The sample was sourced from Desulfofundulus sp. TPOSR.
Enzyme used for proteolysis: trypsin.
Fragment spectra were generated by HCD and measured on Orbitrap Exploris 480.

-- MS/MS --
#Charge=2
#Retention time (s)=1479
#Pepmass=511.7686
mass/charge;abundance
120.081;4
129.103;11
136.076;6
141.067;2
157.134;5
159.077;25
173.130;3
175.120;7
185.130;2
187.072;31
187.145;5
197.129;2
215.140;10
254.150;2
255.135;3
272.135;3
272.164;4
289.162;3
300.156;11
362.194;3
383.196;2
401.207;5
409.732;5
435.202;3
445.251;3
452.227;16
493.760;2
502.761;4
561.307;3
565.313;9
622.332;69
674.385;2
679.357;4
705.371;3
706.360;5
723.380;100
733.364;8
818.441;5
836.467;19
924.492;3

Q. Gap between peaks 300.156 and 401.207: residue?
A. Difference 101.051, in line with threonine (T) (residue mass 101.048).

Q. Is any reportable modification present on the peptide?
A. The answer is no.

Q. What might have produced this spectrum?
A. DALTGLYNR (99%)

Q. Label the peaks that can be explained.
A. 136.076 [imm. Y] | 157.134 [int(AL-CO)] | 159.077 [a2+] | 175.120 [y1+] | 185.130 [int(AL)] | 187.072 [b2+] | 187.145 [int(LT-CO)] | 197.129 [int(LT-H2O)] | 215.140 [int(LT)] | 272.135 [y2-NH3+] | 272.164 [a3+] | 289.162 [y2+] | 300.156 [b3+] | 362.194 [y6++] | 383.196 [b4-H2O+] | 401.207 [b4+] | 409.732 [y7-H2O++] | 435.202 [y3-NH3+] | 445.251 [y8-H2O++] | 452.227 [y3+] | 502.761 [p-H2O++] | 565.313 [y4+] | 622.332 [y5+] | 705.371 [y6-H2O+] | 706.360 [y6-NH3+] | 723.380 [y6+] | 836.467 [y7+]